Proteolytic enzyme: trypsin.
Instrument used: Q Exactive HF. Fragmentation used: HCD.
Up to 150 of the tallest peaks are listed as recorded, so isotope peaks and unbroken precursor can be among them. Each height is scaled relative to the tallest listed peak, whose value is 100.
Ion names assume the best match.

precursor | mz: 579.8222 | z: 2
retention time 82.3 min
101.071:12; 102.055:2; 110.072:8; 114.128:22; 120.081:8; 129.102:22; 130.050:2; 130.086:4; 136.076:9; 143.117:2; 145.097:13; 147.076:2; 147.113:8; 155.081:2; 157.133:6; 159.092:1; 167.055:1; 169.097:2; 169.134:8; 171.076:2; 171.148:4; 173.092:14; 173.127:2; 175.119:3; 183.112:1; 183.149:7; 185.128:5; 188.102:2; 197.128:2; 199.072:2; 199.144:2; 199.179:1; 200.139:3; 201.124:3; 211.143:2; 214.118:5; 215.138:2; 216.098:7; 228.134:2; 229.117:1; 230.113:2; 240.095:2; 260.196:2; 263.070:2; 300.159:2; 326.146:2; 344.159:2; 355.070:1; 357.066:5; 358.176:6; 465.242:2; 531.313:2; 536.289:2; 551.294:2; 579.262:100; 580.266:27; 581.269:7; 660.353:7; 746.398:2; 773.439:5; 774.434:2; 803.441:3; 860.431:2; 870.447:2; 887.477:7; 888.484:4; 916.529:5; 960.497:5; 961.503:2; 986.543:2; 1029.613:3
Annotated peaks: E immonium at 102.055 | y1-H2O at 129.102 | y1-NH3 at 130.086 | a2 at 145.097 | y1 at 147.113 | b2-H2O at 155.081 | b2 at 173.092 | y2-H2O at 200.139 | y2-NH3 at 201.124 | y5 at 531.313 | y6 at 660.353 | y7 at 773.439 | b8 at 870.447 | y8 at 887.477 | y8 iso1 at 888.484 | y9 at 986.543
Putative IDs:
  TAVNLEELAAK, 99%
Mods: none
Elemental formula: C50H87N13O18
Calculated mass: 1157.6292 Da
Cleavages seen: 7 of 10
Residues the ladder does not order: T1-A2, E7-L8